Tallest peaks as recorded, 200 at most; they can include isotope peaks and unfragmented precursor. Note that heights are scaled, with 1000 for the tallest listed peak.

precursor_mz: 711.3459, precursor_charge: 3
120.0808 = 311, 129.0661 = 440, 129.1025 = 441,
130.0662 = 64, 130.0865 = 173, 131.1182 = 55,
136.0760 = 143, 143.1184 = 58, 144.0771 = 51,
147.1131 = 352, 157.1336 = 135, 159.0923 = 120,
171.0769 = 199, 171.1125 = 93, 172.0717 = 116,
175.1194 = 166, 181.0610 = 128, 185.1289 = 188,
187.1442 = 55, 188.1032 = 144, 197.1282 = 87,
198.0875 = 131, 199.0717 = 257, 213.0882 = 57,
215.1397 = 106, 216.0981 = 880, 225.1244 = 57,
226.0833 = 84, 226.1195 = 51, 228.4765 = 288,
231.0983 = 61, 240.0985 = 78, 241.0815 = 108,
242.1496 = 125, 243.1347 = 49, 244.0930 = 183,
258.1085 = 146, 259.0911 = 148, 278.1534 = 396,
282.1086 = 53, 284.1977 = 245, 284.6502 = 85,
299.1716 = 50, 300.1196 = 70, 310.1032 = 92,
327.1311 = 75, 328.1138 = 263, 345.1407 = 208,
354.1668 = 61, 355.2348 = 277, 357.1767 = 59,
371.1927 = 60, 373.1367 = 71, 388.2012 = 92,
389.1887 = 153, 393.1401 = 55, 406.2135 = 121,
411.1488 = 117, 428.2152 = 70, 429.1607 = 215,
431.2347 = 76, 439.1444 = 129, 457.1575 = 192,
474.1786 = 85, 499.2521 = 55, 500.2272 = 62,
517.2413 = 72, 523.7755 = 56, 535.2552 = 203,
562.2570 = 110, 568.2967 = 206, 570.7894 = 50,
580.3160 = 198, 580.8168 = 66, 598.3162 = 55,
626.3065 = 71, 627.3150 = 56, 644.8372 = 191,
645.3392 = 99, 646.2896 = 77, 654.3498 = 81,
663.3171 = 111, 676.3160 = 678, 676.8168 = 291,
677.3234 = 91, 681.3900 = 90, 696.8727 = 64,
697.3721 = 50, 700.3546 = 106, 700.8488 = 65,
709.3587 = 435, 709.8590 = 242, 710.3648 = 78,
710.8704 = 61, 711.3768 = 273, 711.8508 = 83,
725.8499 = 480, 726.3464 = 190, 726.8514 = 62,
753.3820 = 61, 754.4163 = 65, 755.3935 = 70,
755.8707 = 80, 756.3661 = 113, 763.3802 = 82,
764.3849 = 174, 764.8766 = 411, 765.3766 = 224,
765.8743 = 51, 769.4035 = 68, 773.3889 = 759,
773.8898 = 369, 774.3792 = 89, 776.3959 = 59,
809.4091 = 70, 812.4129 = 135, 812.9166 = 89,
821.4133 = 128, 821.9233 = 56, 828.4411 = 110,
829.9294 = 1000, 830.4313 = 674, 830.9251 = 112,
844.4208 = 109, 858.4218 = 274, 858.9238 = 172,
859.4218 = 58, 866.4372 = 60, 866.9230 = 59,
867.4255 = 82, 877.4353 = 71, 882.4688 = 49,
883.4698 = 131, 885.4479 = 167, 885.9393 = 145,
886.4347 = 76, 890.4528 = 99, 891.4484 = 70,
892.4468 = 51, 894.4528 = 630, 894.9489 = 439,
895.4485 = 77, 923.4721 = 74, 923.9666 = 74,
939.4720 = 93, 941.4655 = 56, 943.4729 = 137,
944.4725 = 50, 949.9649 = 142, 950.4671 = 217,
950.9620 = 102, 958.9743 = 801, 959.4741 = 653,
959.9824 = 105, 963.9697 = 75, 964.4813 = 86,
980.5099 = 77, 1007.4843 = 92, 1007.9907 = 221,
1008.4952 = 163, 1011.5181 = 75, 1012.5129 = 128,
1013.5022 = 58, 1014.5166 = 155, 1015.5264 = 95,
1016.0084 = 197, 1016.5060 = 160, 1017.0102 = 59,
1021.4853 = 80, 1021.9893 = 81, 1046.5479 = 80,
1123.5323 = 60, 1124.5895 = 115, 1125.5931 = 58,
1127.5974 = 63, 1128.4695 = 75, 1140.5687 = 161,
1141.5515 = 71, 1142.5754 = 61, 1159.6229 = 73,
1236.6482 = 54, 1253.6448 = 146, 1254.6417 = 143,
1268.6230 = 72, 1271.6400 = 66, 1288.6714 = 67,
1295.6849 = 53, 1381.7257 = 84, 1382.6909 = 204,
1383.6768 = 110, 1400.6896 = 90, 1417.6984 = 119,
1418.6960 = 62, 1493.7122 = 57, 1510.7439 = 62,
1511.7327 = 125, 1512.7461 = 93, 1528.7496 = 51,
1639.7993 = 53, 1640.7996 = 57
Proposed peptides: {"TNEELQEELRNLQEQMK": 0.99}
Molecular formula: C87H146N26O34S
Mass error: -2.7 ppm
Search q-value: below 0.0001
Protein match: Protein MCM10 homolog (MCM10, Q7L590)
Residues: 111-127
Observed mass: 2131.016 Da
Peak assignments: y(1) at 147.1131, y(2) at 278.1534, y(3) at 406.2135, y(4) at 535.2552, y(5) at 663.3171, y(6) at 776.3959, y(8) at 1046.5479, y(8)^2 at 523.7755, y(9) at 1159.6229, y(9)^2 at 580.3160, y(10) at 1288.6714, y(10)^2 at 644.8372, y(11) at 1417.6984, y(11)^2 at 709.3587, y(12)^2 at 773.3889, y(13)^2 at 829.9294, y(14)^2 at 894.4528, y(15)^2 at 958.9743, b(2) at 216.0981, b(3) at 345.1407, b(4) at 474.1786, y(1)-H2O at 129.1025, y(1)-NH3 at 130.0865, y(3)-H2O at 388.2012, y(3)-NH3 at 389.1887, y(4)-H2O at 517.2413, y(5)-NH3 at 646.2896, y(10)-NH3 at 1271.6400, y(11)-NH3 at 1400.6896, y(11)-H2O^2 at 700.3546, y(12)-NH3 at 1528.7496, y(12)-H2O^2 at 764.3849, y(12)-NH3^2 at 764.8766, y(13)-NH3^2 at 821.4133, y(14)-H2O^2 at 885.4479, y(15)-H2O^2 at 949.9649, y(15)-NH3^2 at 950.4671, y(16)-NH3^2 at 1007.4843, b(2)-H2O at 198.0875, b(2)-NH3 at 199.0717, b(3)-H2O at 327.1311, b(3)-NH3 at 328.1138, b(4)-NH3 at 457.1575, a(2) at 188.1032, int(EL-CO) at 215.1397, int(EL-H2O) at 225.1244, int(NE-H2O) at 226.0833, int(EE-CO) at 231.0983, int(QE-H2O) at 240.0985, int(EE-H2O) at 241.0815, int(LQ) at 242.1496, int(EL) at 243.1347, int(NE) at 244.0930, int(QE) at 258.1085, int(EE) at 259.0911, int(ELQ) at 371.1927, int(NEE) at 373.1367, int(LQEQ) at 499.2521, y(9)^2 iso1 at 580.8168, y(10)^2 iso1 at 645.3392, y(11)^2 iso1 at 709.8590, y(11)^2 iso2 at 710.3648, y(11)^2 iso3 at 710.8704, y(12)-NH3^2 iso1 at 765.3766, y(12)-NH3^2 iso2 at 765.8743, y(12)^2 iso1 at 773.8898, y(13)^2 iso1 at 830.4313, y(14)^2 iso1 at 894.9489, y(14)^2 iso2 at 895.4485, y(15)-NH3^2 iso1 at 950.9620, y(15)^2 iso1 at 959.4741, y(15)^2 iso2 at 959.9824, y(11) iso1 at 1418.6960
Probable second peptide in the scan: ERPQDRPEDLDVPPALADFIHQQR/4 at m/z 711.36, with y(1) at 175.1194, y(3) at 431.2347, y(4) at 568.2967, y(7) at 943.4729, y(8) at 1014.5166, y(9) at 1127.5974, y(11) at 1295.6849

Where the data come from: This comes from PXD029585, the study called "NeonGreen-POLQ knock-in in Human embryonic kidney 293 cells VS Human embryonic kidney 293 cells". Species of origin: Homo sapiens. Recorded for this sample: strain: HEK-293T; material: nuclear extract; extract: mNeonGreen-Trap immunoprecipitation. The protease used was trypsin. Recorded with HCD fragmentation (instrument: Orbitrap Exploris 480).